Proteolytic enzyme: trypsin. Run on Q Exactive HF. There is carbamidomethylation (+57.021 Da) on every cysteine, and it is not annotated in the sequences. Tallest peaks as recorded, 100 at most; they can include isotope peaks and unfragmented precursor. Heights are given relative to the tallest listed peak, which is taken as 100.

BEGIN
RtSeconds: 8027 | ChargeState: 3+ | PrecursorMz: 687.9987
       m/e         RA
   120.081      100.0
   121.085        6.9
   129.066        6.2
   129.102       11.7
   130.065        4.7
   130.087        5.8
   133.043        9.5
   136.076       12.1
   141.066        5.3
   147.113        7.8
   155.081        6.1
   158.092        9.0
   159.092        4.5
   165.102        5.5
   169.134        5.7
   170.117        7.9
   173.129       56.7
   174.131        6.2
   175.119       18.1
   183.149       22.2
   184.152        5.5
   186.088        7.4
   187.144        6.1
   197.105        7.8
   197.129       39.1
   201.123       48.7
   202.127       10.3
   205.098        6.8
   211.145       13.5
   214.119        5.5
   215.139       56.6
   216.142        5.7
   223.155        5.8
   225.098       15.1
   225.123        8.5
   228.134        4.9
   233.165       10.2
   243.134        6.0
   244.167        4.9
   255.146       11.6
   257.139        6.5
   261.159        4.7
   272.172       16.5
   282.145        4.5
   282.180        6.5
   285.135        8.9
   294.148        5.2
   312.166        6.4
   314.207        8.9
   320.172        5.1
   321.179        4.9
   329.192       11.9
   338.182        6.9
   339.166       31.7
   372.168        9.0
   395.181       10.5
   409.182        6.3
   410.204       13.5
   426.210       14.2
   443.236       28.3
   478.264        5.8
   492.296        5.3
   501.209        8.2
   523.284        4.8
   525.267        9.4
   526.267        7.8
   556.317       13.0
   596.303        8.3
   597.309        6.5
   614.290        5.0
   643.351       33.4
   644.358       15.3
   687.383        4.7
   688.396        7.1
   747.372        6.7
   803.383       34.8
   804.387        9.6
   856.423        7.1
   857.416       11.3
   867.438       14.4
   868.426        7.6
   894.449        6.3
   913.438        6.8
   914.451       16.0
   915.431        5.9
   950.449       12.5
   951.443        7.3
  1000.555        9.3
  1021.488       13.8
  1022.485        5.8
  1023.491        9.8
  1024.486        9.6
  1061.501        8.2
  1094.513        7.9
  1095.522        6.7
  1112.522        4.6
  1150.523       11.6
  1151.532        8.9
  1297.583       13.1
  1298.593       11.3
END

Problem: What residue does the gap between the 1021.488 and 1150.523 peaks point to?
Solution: Observed 129.035, residue mass 129.043, matched to glutamate (E).

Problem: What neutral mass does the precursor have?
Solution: 2060.974 Da [(m/z − 1.00728) × 3].

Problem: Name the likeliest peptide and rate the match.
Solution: ELNALSHFEAFCSLNGPR, 99%

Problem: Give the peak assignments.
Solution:
| m/z | ion |
|---|---|
| 120.081 | immonium F |
| 121.085 | immonium F+i |
| 133.043 | immonium C(cam) |
| 155.081 | GP internal |
| 158.092 | y1-NH3 |
| 165.102 | y3^2 |
| 173.129 | LS-CO internal |
| 174.131 | LS-CO internal+i |
| 175.119 | y1 |
| 186.088 | NA internal |
| 197.105 | SH-CO internal |
| 201.123 | LS internal |
| 202.127 | LS internal+i |
| 215.139 | a2 |
| 216.142 | a2+i |
| 225.098 | SH internal |
| 225.123 | b2-H2O |
| 228.134 | LN internal |
| 243.134 | b2 |
| 255.146 | y2-NH3 |
| 257.139 | HF-CO internal |
| 272.172 | y2 |
| 285.135 | HF internal |
| 312.166 | y3-NH3 |
| 320.172 | LSH-H2O internal |
| 329.192 | y3 |
| 338.182 | LSH internal |
| 339.166 | b3-H2O |
| 372.168 | SHF internal |
| 410.204 | b4-H2O |
| 426.210 | y4-NH3 |
| 443.236 | y4 |
| 501.209 | SHFE internal |
| 523.284 | b5-H2O |
| 556.317 | y5 |
| 643.351 | y6 |
| 644.358 | y6+i |
| 747.372 | b7-H2O |
| 803.383 | y7 |
| 804.387 | y7+i |
| 894.449 | b8-H2O |
| 950.449 | y8 |
| 1021.488 | y9 |
| 1022.485 | y9+i |
| 1023.491 | b9-H2O |
| 1024.486 | b9-H2O+i |
| 1094.513 | b10-H2O |
| 1095.522 | b10-H2O+i |
| 1112.522 | b10 |
| 1150.523 | y10 |
| 1151.532 | y10+i |
| 1297.583 | y11 |
| 1298.593 | y11+i |